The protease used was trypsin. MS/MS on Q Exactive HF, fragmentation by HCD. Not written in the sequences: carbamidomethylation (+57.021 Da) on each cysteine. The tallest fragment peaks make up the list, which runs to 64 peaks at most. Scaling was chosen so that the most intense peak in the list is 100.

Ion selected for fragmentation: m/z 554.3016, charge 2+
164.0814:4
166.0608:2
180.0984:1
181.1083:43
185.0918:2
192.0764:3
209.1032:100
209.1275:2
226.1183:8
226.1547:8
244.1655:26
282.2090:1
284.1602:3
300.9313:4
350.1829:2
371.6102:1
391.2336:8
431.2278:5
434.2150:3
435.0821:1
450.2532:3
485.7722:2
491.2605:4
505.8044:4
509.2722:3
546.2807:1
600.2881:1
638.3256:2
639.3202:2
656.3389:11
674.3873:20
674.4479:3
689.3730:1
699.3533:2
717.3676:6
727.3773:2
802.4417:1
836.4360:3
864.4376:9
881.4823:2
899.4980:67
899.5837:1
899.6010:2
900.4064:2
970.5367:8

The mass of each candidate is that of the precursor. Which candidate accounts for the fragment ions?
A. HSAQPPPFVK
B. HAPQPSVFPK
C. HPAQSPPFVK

HAPQPSVFPK, choice B.

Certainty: 99%
Fragment ions: 244.1655 = y2 +PK; 391.2336 = y3 +F; 674.3873 = y6 +PSV; 802.4417 = y7 +Q; 899.4980 = y8 +P; 450.2532 = y8++; 970.5367 = y9 +A; 485.7722 = y9++; 209.1032 = b2 +HA; 434.2150 = b4 +PQ; 717.3676 = b7 +PSV; 864.4376 = b8 +F; 226.1547 = y2-H2O; 881.4823 = y8-H2O; 600.2881 = b6-H2O; 699.3533 = b7-H2O; 350.1829 = b7-H2O++; 181.1083 = a2; 689.3730 = a7; 836.4360 = a8; 185.0918 = int. PS; 226.1183 = int. PQ; 284.1602 = int. PSV; 431.2278 = int. PSVF; 509.2722 = int. PQPSV; 656.3389 = int. PQPSVF